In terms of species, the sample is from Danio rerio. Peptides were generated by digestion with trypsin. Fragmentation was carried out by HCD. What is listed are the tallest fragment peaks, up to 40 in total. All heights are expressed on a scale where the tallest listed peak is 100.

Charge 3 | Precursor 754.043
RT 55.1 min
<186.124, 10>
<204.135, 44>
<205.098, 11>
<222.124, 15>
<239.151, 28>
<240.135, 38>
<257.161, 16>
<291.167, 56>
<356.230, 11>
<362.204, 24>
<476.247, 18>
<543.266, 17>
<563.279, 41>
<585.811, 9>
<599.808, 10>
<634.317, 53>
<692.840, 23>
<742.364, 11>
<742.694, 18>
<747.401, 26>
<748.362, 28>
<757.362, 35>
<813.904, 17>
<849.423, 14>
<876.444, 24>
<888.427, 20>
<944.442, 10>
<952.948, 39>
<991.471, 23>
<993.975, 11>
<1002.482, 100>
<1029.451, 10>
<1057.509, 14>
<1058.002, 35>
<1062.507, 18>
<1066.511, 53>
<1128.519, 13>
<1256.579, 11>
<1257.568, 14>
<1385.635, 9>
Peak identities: y2 204.14 | y3 291.17 | y4 362.20 | y5 476.25 | y6 563.28 | y7 634.32 | y8 747.40 | y9 876.44 | y10 991.47 | y11 1062.51 | y17^2 888.43 | y18^2 952.95 | y19^2 1002.48 | y20^2 1066.51 | b2 257.16 | b3 356.23 | b9^2 543.27 | b10^2 599.81 | b12^2 692.84 | b13^2 757.36 | b14^2 813.90 | b15^2 849.42 | b20^2 1057.51 | y2-H2O 186.12 | y18-NH3^2 944.44 | y19-NH3^2 993.98 | y20-NH3^2 1058.00 | b2-H2O 239.15 | b2-NH3 240.14 | precursor-NH3^3 748.36
Sequences that fit:
* KQVEAERDELADELASNASGK (confidence 99%)
Chemical formula: C92H154N28O38
Matched intensity: 88%
Bond coverage: 16 of 20
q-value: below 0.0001
Protein: Myosin-11a isoform X1 (myh11a, A0A8M9QFE6)
Protein positions: 1711-1731
Protein's organism: Danio rerio
Measured neutral mass: 2259.107 Da
Order not shown by the fragments: A5-E9